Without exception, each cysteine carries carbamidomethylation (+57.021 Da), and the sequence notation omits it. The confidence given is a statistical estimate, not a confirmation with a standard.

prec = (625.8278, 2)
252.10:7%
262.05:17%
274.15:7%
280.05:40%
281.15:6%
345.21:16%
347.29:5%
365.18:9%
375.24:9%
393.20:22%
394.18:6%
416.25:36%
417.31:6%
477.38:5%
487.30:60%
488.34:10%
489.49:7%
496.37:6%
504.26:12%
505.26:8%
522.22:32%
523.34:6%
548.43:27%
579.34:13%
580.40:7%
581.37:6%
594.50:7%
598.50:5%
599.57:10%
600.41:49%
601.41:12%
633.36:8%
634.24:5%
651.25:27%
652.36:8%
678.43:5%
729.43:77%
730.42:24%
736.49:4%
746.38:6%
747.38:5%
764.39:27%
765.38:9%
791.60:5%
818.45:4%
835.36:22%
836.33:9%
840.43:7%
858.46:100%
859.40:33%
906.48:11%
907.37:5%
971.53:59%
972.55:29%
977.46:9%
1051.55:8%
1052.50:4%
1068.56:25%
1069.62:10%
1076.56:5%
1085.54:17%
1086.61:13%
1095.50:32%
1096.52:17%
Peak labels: {"274.15": "y2 +VR", "345.21": "y3 +A", "416.25": "y4 +A", "487.30": "y5 +A", "600.41": "y6 +L", "729.43": "y7 +E", "858.46": "y8 +E", "971.53": "y9 +L", "1085.54": "y10 +N", "280.05": "b2 +(+27.99)-HN", "393.20": "b3 +L", "522.22": "b4 +E", "651.25": "b5 +E", "764.39": "b6 +L", "835.36": "b7 +A", "906.48": "b8 +A", "977.46": "b9 +A", "1076.56": "b10 +V", "840.43": "y8-H2O", "1068.56": "y10-NH3", "262.05": "b2-H2O", "375.24": "b3-H2O", "504.26": "b4-H2O", "633.36": "b5-H2O", "746.38": "b6-H2O", "818.45": "b7-NH3", "252.10": "a2", "365.18": "a3", "394.18": "b3+i", "417.31": "y4+i", "488.34": "y5+i", "523.34": "b4+i", "601.41": "y6+i", "652.36": "b5+i", "730.42": "y7+i", "765.38": "b6+i", "836.33": "b7+i", "859.40": "y8+i", "907.37": "b8+i", "972.55": "y9+i", "1069.62": "y10-NH3+i", "1086.61": "y10+i"}
Proposed peptide: (+27.99)-HNLEELAAAVR (highly likely, 85%) / none of these (less likely, 15%)
Precursor error: -0.4 ppm | Share of listed intensity explained: 82% | Cleavages seen: 10 of 10 | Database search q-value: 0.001 | Protein's organism: Trypanosoma cruzi | Measured neutral mass: 1249.641 Da

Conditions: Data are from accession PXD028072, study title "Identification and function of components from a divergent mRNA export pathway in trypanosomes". The sample originates from Trypanosoma cruzi Dm28c. Protein digestion was performed with trypsin. MS/MS acquired on LTQ Orbitrap XL ETD. Fragment masses are of low resolution, good to about 0.5 m/z.